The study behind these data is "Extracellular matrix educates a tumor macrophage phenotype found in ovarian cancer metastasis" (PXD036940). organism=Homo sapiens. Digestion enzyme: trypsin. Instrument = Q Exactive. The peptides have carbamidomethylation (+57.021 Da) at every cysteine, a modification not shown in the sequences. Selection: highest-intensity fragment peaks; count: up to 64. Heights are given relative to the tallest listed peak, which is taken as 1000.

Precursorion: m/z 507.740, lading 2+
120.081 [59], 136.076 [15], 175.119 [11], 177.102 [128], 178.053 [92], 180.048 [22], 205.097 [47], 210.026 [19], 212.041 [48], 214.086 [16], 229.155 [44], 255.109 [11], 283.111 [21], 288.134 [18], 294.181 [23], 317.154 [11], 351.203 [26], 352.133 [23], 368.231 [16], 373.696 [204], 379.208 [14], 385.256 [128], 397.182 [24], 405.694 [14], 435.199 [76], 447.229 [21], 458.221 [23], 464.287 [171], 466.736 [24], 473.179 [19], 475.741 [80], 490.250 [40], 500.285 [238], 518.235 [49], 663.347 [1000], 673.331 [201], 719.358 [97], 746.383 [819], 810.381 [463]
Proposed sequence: GFM[+15.9949]YDRPL
Reliability: very high
Modified residues: oxidation on M3
Chemical formula: C46H67N11O13S
Explained intensity: 78%
Source protein: Collagen alpha-3(VI) chain (COL6A3, P12111)
Location: 1999-2006
Taxon: Homo sapiens
Cleavage: one end was not made by the enzyme
Assignments: {"229.155": "y2+", "385.256": "y3+", "500.285": "y4+", "663.347": "y5+", "810.381": "y6+", "405.694": "y6++", "205.097": "b2+", "352.133": "b3+", "368.231": "y3-NH3+", "746.383": "y6-CH4SO+", "373.696": "y6-CH4SO++", "397.182": "y6-NH3++", "288.134": "b3-CH4SO+", "177.102": "a2+", "475.741": "precursor-CH4SO++", "435.199": "YDR internal", "120.081": "F immonium", "136.076": "Y immonium"}